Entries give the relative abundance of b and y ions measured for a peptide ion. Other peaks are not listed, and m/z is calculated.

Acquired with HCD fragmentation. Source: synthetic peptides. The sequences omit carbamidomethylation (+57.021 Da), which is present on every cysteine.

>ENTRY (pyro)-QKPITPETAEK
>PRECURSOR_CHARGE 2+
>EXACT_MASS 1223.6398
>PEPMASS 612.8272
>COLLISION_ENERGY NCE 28
147.113 / 9 "y(1)"
240.134 / 77 "b(2)"
276.155 / 4 "y(2)"
337.187 / 9 "b(3)"
347.193 / 3 "y(3)"
388.195 / 1 "y(7)++"
448.240 / 8 "y(4)"
450.271 / 22 "b(4)"
493.264 / 100 "y(9)++"
551.319 / 26 "b(5)"
577.283 / 2 "y(5)"
674.336 / 75 "y(6)"
775.383 / 43 "y(7)"
777.414 / 2 "b(7)"
888.467 / 8 "y(8)"
949.499 / 1 "b(9)"
985.520 / 44 "y(9)"
1078.542 / 3 "b(10)"

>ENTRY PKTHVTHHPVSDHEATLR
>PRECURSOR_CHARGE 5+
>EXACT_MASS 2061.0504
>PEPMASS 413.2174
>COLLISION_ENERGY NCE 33
175.119 / 53 "y(1)"
226.155 / 12 "b(2)"
232.634 / 9 "b(4)++"
288.203 / 19 "y(2)"
363.698 / 31 "y(6)++"
375.528 / 6 "y(10)+++"
389.251 / 44 "y(3)"
401.222 / 9 "b(7)++"
421.212 / 16 "y(7)++"
446.230 / 9 "b(12)+++"
460.288 / 100 "y(4)"
464.262 / 6 "b(4)"
464.728 / 41 "y(8)++"
469.751 / 12 "b(8)++"
514.262 / 28 "y(9)++"
562.788 / 22 "y(10)++"
589.330 / 66 "y(5)"
668.841 / 6 "b(12)++"
726.389 / 31 "y(6)"
801.437 / 16 "b(7)"
841.416 / 6 "y(7)"
928.448 / 34 "y(8)"
1027.517 / 9 "y(9)"
1124.569 / 3 "y(10)"

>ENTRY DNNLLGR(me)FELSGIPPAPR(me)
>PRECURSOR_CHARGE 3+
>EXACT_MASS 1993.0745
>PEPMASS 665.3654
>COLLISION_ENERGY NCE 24
230.077 / 2 "b(2)"
276.169 / 53 "y(5)++"
332.711 / 1 "y(6)++"
344.120 / 3 "b(3)"
454.277 / 7 "y(4)"
457.204 / 5 "b(4)"
537.272 / 3 "b(9)++"
551.330 / 100 "y(5)"
570.288 / 1 "b(5)"
593.814 / 4 "b(10)++"
637.330 / 3 "b(11)++"
664.414 / 2 "y(6)"
665.841 / 28 "b(12)++"
712.904 / 8 "y(13)++"
721.436 / 7 "y(7)"
722.383 / 11 "b(13)++"
769.446 / 14 "y(14)++"
797.426 / 1 "b(7)"
808.468 / 6 "y(8)"
825.988 / 3 "y(15)++"
883.010 / 3 "y(16)++"
921.552 / 2 "y(9)"
1073.537 / 4 "b(9)"
1186.621 / 2 "b(10)"
1330.675 / 14 "b(12)"
1443.759 / 15 "b(13)"

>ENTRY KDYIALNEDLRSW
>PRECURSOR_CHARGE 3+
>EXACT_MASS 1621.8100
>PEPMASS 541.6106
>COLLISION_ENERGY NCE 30
205.097 / 11 "y(1)"
244.129 / 18 "b(2)"
281.161 / 2 "y(4)++"
292.129 / 13 "y(2)"
296.160 / 3 "b(5)++"
338.674 / 2 "y(5)++"
407.193 / 12 "b(3)"
448.230 / 38 "y(3)"
460.217 / 6 "y(7)++"
474.245 / 4 "b(8)++"
516.759 / 2 "y(8)++"
520.277 / 35 "b(4)"
561.314 / 78 "y(4)"
591.314 / 100 "b(5)"
666.351 / 7 "b(11)++"
676.341 / 62 "y(5)"
704.398 / 34 "b(6)"
709.867 / 3 "b(12)++"
805.384 / 34 "y(6)"
818.441 / 8 "b(7)"
919.427 / 31 "y(7)"
1032.511 / 2 "y(8)"
1062.510 / 3 "b(9)"

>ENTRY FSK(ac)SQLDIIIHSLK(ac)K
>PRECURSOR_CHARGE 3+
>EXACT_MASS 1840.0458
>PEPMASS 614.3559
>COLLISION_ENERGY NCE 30
147.113 / 6 "y(1)"
235.108 / 11 "b(2)"
317.218 / 10 "y(2)"
327.700 / 13 "y(5)++"
384.242 / 10 "y(6)++"
405.213 / 10 "b(3)"
424.711 / 3 "b(7)++"
430.302 / 5 "y(3)"
440.784 / 6 "y(7)++"
481.253 / 1 "b(8)++"
492.245 / 3 "b(4)"
497.326 / 12 "y(8)++"
517.334 / 23 "y(4)"
554.840 / 9 "y(9)++"
611.382 / 17 "y(10)++"
620.304 / 4 "b(5)"
654.393 / 40 "y(5)"
675.411 / 16 "y(11)++"
706.383 / 1 "b(12)++"
718.927 / 100 "y(12)++"
733.388 / 1 "b(6)"
767.477 / 32 "y(6)"
803.980 / 54 "y(13)++"
847.496 / 48 "y(14)++"
880.561 / 21 "y(7)"
961.499 / 8 "b(8)"
993.646 / 8 "y(8)"
1074.583 / 2 "b(9)"
1108.672 / 14 "y(9)"
1221.757 / 9 "y(10)"
1349.815 / 1 "y(11)"
1436.847 / 3 "y(12)"